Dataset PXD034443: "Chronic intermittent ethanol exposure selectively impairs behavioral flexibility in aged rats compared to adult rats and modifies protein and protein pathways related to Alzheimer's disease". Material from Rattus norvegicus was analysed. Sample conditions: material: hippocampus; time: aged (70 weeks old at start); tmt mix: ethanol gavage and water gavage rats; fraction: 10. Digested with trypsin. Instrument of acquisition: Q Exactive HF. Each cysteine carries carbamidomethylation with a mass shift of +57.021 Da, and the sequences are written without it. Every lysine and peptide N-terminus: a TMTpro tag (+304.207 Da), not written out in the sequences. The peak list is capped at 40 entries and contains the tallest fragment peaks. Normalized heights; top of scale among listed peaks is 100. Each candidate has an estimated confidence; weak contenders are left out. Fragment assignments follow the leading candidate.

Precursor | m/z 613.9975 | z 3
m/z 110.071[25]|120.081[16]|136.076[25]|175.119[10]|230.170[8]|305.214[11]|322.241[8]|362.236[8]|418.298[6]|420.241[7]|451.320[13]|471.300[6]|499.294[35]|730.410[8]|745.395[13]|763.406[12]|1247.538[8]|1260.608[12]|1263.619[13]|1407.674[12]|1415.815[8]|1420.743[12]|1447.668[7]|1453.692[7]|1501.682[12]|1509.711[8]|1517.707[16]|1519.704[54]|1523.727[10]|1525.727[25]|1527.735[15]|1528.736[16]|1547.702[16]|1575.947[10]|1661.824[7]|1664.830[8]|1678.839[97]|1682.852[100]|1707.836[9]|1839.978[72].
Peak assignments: nothing assigned
Candidate sequences: no confident match
Precursor neutral mass: 1838.971 Da